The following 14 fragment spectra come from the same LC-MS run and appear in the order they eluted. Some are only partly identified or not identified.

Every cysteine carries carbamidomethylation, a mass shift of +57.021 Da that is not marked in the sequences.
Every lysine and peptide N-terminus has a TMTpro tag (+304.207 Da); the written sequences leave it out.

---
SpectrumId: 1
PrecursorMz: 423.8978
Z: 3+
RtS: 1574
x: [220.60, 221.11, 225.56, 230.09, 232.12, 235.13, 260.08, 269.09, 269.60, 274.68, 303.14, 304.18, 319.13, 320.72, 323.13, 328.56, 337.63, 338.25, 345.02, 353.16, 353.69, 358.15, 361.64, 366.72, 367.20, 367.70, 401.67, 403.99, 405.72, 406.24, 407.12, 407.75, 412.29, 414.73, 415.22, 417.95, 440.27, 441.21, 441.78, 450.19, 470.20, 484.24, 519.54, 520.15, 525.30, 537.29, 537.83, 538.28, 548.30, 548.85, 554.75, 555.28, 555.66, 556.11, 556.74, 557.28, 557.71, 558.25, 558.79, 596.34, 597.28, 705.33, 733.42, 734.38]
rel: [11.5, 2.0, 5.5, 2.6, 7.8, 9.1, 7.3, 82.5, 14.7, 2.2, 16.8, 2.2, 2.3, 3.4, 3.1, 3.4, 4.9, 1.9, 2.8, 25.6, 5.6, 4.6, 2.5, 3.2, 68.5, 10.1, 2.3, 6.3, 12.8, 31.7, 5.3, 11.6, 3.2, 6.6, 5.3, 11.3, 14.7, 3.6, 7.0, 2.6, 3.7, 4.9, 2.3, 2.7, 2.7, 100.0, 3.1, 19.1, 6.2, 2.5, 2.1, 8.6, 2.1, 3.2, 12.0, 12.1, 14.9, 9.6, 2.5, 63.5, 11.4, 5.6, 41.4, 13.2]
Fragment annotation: y2 at 232.12; y3 at 303.14; y4++ at 220.60; y5 at 537.29; y5++ at 269.09; y8++ at 401.67; b2 at 525.30; b3 at 596.34; b4 at 733.42; b4++ at 367.20; b6++ at 484.24; b8++ at 548.30; y4 or a1 at 440.27; precursor-H2O+++ at 417.95; b3 isotope at 597.28; b4 isotope at 734.38
Sequence: YGAHPHAGR [98%]
Share of listed intensity explained: 59%

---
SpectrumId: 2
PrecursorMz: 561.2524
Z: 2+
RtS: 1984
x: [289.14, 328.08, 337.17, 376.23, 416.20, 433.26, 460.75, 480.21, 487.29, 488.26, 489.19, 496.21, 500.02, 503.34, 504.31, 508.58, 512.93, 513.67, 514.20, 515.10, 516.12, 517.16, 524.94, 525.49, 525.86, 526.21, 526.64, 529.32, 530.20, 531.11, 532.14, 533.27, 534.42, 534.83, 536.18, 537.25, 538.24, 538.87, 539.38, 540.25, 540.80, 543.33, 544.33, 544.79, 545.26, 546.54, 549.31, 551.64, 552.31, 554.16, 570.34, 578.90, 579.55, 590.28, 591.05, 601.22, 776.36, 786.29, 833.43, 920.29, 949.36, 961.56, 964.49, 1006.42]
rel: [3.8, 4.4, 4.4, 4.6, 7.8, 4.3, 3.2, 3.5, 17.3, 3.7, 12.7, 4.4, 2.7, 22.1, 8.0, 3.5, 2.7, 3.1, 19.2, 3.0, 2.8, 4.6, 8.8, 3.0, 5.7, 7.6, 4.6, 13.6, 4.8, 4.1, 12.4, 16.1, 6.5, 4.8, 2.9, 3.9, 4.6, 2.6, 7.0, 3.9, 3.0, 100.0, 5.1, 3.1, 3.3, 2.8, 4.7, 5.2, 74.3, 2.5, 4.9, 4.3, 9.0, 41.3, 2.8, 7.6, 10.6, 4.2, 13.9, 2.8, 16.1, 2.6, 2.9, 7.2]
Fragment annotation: -
Sequence: unassigned

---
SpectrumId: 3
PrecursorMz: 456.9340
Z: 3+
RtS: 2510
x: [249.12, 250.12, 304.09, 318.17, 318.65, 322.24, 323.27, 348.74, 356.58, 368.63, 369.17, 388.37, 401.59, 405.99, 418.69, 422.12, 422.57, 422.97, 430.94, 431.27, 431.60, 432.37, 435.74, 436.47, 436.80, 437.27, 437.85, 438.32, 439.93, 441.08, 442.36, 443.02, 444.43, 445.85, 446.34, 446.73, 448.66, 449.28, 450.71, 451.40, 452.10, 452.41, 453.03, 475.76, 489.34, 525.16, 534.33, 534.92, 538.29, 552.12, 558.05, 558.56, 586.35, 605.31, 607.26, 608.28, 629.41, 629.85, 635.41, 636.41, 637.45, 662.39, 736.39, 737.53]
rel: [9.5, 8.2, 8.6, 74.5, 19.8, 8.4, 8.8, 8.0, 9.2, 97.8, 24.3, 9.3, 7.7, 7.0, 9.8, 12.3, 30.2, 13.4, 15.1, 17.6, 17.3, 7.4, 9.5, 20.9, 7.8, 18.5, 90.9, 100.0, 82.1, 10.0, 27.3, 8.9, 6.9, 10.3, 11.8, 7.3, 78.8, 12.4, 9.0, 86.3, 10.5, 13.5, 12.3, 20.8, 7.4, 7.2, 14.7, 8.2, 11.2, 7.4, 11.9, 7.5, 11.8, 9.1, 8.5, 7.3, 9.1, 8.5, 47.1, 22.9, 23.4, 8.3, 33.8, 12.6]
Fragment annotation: -
Sequence: no confident match

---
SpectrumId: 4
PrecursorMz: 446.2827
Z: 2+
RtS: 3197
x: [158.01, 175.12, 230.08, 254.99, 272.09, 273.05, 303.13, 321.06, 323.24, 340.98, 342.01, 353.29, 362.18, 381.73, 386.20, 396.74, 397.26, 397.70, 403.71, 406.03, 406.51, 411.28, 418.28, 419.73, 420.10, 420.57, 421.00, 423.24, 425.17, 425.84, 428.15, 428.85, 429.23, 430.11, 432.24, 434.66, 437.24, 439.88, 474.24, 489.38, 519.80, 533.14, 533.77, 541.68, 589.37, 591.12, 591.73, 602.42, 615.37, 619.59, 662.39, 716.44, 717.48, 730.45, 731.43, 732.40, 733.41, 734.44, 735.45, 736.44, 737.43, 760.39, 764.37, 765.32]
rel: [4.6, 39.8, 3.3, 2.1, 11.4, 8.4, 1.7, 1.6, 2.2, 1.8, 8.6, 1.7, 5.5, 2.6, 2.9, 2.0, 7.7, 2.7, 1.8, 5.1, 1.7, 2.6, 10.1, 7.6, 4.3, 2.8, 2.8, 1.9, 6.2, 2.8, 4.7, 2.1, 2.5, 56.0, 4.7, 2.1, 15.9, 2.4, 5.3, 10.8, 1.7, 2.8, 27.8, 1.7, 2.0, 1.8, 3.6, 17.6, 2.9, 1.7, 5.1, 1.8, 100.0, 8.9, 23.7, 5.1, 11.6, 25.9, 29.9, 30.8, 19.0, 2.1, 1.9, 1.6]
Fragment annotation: -
Sequence: unassigned

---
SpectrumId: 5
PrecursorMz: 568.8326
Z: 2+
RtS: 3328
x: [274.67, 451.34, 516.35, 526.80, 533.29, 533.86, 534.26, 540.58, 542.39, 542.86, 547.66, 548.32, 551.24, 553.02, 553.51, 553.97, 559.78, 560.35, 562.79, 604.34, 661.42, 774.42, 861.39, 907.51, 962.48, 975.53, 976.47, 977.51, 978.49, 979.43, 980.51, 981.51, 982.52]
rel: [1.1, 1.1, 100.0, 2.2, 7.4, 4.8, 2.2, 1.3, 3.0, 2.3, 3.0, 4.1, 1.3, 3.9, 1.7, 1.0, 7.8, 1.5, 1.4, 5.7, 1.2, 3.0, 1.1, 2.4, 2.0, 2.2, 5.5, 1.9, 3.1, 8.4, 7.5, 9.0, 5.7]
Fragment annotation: y5 at 533.29; b3 at 604.34; b4 at 661.42; b5 at 774.42; b7 at 962.48; y5-NH3 at 516.35; precursor-H2O++ at 559.78
Sequence: GLEGLSTR [75%] / something else [25%]

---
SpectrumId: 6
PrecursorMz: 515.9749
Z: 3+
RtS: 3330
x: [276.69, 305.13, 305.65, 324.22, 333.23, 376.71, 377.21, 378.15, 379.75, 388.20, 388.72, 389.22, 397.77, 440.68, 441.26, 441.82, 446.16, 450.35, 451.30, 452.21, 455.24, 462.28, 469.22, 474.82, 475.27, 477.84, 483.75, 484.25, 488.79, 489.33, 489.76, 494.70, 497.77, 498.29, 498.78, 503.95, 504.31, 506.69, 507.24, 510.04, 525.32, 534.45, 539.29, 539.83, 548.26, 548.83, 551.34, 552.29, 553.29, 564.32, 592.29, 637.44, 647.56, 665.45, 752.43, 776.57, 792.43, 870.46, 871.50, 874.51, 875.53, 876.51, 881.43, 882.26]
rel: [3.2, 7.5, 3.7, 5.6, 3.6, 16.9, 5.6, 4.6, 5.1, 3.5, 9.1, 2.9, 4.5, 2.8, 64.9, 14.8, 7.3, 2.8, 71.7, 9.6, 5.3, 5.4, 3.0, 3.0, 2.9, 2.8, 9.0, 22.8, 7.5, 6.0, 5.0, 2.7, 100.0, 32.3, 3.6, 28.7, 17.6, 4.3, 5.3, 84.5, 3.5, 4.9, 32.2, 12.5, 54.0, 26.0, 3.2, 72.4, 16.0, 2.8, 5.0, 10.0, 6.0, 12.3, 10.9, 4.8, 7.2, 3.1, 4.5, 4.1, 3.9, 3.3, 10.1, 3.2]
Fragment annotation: -
Sequence: unidentified

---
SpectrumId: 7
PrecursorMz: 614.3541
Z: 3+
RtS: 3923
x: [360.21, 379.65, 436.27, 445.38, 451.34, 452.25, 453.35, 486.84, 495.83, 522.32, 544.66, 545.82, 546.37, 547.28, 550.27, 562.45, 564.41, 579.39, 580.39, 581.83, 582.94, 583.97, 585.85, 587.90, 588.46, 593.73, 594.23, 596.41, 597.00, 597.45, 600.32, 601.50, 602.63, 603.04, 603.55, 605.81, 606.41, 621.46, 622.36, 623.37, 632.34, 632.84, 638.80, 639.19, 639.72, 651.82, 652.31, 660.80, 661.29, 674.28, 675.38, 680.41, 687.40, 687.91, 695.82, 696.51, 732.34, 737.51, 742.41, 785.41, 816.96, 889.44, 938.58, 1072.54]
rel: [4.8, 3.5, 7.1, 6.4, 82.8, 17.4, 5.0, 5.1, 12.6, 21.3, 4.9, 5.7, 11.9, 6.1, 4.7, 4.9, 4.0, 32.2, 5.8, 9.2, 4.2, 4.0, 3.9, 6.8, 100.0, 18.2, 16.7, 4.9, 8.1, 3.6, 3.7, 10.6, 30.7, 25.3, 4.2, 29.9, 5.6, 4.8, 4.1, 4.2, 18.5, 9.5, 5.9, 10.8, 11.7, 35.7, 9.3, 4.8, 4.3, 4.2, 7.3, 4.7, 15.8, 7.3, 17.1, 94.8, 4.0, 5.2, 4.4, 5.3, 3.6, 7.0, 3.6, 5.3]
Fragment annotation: -
Sequence: unassigned

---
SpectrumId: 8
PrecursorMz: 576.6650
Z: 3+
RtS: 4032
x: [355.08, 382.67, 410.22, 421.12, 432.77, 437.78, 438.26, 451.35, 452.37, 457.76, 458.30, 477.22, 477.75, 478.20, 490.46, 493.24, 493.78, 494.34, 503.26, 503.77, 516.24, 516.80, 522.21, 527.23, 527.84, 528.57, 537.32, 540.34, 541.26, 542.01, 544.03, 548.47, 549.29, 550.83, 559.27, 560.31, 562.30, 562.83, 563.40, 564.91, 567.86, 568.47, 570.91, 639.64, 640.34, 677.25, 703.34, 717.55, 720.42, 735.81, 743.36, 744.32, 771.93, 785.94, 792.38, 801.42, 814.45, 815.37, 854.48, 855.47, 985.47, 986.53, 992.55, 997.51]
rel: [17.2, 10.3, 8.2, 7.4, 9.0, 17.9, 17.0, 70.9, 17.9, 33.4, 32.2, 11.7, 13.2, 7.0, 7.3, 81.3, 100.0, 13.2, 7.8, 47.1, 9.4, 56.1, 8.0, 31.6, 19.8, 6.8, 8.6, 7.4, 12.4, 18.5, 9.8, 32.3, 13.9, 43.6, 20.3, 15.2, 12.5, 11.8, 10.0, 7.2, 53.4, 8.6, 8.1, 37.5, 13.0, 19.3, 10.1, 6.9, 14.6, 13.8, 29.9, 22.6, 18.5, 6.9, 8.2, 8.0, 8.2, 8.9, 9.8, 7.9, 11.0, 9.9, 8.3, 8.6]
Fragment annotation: y1 at 451.35; y3 at 743.36; y4 at 814.45; y7++ at 528.57; b2 at 477.22; b6 at 801.42; b7++ at 457.76; b8 at 985.47; b8++ at 493.78; b10++ at 639.64; a3 at 548.47; precursor-H2O+++ at 570.91; y1 isotope at 452.37
Sequence: DGVPGALAYEK [80%] / something else [20%]

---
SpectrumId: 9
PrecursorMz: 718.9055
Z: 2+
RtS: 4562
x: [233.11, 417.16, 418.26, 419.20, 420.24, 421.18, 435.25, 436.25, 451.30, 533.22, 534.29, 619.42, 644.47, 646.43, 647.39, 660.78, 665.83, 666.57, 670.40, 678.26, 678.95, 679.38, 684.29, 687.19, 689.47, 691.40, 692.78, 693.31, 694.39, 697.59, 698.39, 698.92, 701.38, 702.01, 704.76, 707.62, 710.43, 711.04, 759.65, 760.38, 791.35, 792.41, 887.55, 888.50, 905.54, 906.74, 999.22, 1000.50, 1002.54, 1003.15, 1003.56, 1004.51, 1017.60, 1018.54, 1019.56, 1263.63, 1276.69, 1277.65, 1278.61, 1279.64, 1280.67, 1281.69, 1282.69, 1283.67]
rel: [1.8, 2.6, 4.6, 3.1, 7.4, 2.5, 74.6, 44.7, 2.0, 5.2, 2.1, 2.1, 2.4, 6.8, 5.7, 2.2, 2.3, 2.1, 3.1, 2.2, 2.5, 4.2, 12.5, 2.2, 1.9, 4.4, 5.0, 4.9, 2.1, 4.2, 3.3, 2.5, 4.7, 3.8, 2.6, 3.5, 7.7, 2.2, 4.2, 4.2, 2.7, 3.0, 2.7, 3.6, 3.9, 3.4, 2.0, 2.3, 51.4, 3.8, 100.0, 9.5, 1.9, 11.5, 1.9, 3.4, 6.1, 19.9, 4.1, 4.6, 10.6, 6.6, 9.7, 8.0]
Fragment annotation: y3 at 435.25; y6 at 678.26; y7 at 791.35; y9 at 1017.60; b1 at 420.24; b3 at 646.43; b6 at 887.55; b7 at 1002.54; y3-H2O at 417.16; y3-NH3 at 418.26; y9-NH3 at 1000.50; b1 isotope at 421.18
Sequence: DLILGADPYR [70%] / something else [30%]

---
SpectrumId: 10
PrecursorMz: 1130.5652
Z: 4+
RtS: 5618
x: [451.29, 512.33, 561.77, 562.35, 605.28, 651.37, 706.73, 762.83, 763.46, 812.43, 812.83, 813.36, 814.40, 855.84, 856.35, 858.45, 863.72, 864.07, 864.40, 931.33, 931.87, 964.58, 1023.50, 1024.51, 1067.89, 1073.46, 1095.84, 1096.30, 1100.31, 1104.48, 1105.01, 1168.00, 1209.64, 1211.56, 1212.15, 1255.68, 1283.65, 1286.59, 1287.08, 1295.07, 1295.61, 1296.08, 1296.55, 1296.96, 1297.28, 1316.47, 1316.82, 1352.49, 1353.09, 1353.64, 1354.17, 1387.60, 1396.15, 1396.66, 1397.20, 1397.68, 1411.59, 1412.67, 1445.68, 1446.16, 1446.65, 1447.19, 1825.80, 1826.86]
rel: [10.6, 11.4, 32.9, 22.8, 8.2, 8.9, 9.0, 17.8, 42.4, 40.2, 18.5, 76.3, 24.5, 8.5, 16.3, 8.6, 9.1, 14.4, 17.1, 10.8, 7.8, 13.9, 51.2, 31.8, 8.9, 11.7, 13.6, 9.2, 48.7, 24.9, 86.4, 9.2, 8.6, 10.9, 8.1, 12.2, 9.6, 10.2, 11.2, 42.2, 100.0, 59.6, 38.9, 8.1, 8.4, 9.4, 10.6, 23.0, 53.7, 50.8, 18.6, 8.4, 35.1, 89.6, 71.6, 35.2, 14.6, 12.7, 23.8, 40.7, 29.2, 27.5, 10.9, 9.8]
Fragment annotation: -
Sequence: none found

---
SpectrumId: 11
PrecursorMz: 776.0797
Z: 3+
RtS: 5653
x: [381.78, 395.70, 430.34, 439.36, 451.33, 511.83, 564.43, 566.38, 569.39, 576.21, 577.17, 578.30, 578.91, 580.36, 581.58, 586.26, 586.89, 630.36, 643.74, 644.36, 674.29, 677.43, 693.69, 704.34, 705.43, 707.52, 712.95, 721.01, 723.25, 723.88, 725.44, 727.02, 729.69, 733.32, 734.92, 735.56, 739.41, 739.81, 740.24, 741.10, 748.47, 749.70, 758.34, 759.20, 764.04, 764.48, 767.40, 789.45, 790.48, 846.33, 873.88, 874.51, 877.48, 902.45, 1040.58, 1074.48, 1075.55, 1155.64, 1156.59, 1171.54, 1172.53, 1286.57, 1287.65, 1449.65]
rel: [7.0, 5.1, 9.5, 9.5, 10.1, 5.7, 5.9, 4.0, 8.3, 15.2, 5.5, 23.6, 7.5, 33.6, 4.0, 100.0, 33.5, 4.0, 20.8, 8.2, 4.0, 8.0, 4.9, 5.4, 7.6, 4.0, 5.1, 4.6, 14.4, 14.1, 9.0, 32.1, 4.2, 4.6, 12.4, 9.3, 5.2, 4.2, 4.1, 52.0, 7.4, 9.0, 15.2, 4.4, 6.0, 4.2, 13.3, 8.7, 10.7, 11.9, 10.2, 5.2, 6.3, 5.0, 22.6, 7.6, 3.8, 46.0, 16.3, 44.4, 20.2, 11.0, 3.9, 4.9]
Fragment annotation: y3 at 451.33; y4 at 580.36; y5 at 677.43; y6 at 748.47; y7 at 877.48; y7++ at 439.36; b10 at 1449.65; b10++ at 725.44; b13++ at 873.88; b8-H2O at 1155.64; b8-H2O++ at 578.30; b8-H2O isotope at 1156.59
Sequence: AMRARPVSEFEAPELYR [25%] / something else [75%]

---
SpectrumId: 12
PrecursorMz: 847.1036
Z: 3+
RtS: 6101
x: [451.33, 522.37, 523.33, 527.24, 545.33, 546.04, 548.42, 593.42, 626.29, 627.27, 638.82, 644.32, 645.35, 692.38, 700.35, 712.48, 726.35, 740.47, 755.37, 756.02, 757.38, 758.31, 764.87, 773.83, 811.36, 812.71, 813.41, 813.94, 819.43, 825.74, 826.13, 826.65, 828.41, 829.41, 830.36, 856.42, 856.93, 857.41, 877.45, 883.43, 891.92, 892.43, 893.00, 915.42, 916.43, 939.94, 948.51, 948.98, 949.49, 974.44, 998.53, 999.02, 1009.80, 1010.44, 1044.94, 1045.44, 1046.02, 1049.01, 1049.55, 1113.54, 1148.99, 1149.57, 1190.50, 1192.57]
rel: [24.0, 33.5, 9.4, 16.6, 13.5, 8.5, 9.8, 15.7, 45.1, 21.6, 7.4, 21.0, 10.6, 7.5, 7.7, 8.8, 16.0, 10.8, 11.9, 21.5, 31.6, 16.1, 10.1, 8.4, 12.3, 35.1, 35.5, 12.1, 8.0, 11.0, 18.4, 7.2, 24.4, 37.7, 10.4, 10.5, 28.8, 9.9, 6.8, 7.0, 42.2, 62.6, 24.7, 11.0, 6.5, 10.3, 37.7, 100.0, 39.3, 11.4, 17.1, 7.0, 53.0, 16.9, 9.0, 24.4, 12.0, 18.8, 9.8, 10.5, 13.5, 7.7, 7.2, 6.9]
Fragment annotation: -
Sequence: no reliable match

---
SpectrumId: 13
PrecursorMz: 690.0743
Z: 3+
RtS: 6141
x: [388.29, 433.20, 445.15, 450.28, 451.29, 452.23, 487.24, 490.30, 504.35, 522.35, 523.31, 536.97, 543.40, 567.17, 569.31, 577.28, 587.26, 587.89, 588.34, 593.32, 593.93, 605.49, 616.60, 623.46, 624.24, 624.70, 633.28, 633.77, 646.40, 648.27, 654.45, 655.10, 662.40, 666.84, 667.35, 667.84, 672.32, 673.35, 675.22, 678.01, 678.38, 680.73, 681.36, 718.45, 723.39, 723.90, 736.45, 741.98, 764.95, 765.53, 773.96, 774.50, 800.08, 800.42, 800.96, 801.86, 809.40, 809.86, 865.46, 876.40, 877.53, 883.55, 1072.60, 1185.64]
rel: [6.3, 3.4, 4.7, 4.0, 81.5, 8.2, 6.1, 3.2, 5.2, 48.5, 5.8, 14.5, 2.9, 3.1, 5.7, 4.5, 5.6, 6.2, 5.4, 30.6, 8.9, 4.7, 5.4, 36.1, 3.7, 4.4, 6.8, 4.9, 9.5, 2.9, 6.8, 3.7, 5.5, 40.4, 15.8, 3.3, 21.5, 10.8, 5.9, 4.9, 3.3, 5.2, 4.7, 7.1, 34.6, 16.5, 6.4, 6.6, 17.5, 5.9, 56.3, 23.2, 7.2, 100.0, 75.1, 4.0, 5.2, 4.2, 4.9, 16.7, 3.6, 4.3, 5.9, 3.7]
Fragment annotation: y1 at 451.29; y2 at 522.35; y3 at 623.46; y4 at 736.45; y5 at 883.55; y9++ at 646.40; b3 at 662.40; b5 at 876.40; b6++ at 487.24; b7 at 1072.60; b7++ at 536.97; b8 at 1185.64; b8++ at 593.32; b9++ at 666.84; b10++ at 723.39; b11++ at 773.96; y2-H2O at 504.35; y4-H2O at 718.45; b11-H2O++ at 764.95; b12-H2O++ at 800.42; y1 isotope at 452.23; y2 isotope at 523.31; b5 isotope at 877.53
Sequence: EMPDVPVLFLTAK [98%]
Share of listed intensity explained: 62%

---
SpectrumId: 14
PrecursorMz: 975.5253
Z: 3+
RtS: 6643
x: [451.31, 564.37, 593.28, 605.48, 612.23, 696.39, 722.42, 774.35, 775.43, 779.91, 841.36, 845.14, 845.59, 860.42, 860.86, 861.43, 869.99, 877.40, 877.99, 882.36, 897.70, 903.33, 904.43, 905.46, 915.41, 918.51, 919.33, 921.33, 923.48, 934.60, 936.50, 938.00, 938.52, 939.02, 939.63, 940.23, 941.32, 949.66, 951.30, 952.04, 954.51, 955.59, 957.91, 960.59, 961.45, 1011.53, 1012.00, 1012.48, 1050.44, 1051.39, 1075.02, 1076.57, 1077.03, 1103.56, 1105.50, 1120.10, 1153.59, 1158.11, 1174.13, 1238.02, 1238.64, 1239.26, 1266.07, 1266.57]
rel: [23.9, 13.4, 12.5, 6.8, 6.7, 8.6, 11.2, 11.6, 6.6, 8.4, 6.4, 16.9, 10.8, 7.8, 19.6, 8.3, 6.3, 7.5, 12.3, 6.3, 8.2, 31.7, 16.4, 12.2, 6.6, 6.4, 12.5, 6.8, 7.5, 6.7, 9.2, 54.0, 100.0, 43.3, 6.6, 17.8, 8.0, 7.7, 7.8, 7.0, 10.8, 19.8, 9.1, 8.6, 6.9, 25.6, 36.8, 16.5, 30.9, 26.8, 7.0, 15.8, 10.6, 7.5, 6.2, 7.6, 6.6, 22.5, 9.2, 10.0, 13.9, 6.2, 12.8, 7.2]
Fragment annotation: -
Sequence: none found

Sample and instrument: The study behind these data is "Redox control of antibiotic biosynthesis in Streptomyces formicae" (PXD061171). This sample is of Streptomyces formicae origin. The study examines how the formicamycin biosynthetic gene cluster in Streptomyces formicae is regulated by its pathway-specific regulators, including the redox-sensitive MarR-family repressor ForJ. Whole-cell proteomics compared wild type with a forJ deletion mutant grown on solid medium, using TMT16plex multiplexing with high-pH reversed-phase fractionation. Sample conditions: material: whole-cell biomass; medium: SFM agar; time: 5 days growth. Proteolytic enzyme: trypsin. Instrument: Orbitrap Eclipse; fragmentation: CID. Fragment tolerance: 0.5 m/z.